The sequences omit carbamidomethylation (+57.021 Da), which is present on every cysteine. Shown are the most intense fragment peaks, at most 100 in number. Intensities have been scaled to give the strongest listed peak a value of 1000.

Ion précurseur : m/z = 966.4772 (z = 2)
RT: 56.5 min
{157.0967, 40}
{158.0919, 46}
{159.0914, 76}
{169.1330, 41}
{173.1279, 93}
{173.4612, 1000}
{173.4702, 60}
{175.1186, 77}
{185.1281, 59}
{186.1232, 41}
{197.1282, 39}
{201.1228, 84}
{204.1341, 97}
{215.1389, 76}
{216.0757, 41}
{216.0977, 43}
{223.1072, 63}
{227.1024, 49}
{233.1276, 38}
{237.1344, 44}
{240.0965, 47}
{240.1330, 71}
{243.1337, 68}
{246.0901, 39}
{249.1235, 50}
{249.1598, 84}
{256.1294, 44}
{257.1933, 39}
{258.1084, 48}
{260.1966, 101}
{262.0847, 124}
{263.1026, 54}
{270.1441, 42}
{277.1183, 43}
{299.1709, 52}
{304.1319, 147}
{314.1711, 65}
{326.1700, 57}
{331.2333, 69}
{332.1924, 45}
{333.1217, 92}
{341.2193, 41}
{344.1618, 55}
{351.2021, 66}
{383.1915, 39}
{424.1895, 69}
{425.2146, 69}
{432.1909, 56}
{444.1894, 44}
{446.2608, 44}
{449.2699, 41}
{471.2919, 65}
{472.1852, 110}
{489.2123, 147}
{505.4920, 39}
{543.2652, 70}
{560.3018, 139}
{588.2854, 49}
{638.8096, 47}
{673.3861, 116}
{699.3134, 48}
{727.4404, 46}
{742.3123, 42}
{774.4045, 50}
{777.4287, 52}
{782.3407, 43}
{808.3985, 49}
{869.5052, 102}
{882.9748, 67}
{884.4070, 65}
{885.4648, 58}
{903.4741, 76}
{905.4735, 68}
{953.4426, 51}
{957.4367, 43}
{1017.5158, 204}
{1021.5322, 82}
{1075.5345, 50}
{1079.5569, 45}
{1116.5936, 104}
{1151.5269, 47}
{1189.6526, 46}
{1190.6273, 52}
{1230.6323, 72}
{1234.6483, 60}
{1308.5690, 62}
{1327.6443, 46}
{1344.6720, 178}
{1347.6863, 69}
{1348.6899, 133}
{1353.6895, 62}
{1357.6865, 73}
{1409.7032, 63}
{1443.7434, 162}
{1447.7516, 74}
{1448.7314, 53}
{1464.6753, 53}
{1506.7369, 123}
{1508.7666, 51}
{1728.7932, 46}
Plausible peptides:
* GVM(+15.99)NAVNNVNTEINDALK: almost certain
Mods: oxidation on M3 | Calculated monoisotopic mass: 1930.9418 Da | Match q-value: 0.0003 | Observed mass: 1930.940 Da | Residues whose order the peaks leave open: G1-V2, N4-A5, T11-E12, L17-K18
Labelled peaks:
  157.0967 b2
  240.1330 b3-CH4SO
  260.1966 y2
  304.1319 b3
  331.2333 y3
  333.1217 internal M(+15.99)NA
  425.2146 b5-CH4SO
  432.1909 internal VM(+15.99)NA
  446.2608 y4
  472.1852 b5-NH3
  489.2123 b5
  560.3018 y5
  588.2854 b6
  673.3861 y6
  885.4648 y8-H2O
  903.4741 y8
  1017.5158 y9
  1116.5936 y10
  1230.6323 y11
  1327.6443 y12-NH3
  1344.6720 y12
  1443.7434 y13

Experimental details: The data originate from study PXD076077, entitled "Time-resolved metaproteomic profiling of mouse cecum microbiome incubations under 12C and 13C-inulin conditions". Protein digestion was performed with trypsin. Precursors were fragmented using HCD; instrument: Orbitrap Fusion.